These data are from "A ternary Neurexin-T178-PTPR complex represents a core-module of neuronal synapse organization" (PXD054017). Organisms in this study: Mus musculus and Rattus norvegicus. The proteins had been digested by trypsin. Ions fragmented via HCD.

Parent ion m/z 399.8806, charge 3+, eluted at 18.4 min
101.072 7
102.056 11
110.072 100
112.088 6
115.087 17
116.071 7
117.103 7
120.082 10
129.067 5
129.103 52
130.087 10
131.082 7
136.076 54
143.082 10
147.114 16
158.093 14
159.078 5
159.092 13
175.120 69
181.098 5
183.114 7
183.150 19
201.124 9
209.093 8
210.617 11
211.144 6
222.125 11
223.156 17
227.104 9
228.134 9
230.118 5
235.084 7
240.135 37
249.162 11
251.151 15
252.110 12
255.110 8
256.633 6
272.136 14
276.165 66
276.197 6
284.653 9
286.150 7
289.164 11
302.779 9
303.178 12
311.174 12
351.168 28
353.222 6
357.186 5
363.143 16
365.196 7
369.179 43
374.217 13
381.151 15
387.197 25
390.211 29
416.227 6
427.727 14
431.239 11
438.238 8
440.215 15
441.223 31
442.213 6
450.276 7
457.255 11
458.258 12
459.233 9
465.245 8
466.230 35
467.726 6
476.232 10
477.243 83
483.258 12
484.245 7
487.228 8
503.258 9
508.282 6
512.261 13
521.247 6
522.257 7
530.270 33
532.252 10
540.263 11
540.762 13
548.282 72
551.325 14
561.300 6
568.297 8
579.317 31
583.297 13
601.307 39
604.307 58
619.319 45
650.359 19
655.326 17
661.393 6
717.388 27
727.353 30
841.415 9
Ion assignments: 175.120 -> y1 +R, 289.164 -> y2 +N, 390.211 -> y3 +T, 477.243 -> y4 +S, 548.282 -> y5 +A, 619.319 -> y6 +A, 240.135 -> b2 +[Glu->pyro-Glu]-EK, 369.179 -> b3 +E, 466.230 -> b4 +P, 579.317 -> b5 +I, 650.359 -> b6 +A, 512.261 -> b10++, 158.093 -> y1-NH3, 272.136 -> y2-NH3, 459.233 -> y4-H2O, 230.118 -> y4-H2O++, 530.270 -> y5-H2O, 601.307 -> y6-H2O, 222.125 -> b2-H2O, 351.168 -> b3-H2O, 561.300 -> b5-H2O, 503.258 -> b10-H2O++, 438.238 -> a4, 551.325 -> a5, 353.222 -> internal PIAA, 102.056 -> immonium E, 112.088 -> immonium R-NH3
Proposed peptide: [Glu->pyro-Glu]-EKEPIAASTNR
Conf.: moderate, 65%
Also possible: none of these, very weak, 35%